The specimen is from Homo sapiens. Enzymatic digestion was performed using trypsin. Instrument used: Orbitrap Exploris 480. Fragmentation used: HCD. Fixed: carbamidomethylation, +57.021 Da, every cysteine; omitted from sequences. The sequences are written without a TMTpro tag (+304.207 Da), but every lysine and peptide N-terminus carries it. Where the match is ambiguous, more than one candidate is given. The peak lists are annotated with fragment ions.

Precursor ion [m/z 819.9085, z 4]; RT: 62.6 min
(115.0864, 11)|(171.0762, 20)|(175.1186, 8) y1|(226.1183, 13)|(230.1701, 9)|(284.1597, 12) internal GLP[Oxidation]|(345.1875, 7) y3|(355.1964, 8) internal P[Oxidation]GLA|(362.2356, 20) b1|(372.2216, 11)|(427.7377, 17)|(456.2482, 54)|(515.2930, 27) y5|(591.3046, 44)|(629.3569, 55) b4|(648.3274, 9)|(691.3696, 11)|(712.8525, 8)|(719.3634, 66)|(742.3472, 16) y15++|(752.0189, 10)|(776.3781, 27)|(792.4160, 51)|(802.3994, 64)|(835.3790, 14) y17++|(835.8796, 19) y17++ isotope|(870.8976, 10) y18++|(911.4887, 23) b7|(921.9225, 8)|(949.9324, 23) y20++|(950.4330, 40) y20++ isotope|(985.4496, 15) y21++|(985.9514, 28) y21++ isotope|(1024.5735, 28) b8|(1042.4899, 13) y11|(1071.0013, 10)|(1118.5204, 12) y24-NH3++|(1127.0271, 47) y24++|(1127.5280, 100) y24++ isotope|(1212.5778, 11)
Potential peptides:
1. GPP[Oxidation]GPQGLP[Oxidation]GLAGTAGEP[Oxidation]GRDGNPGSDGLP[Oxidation]GR, 0.35
Observed mass: 3275.605 Da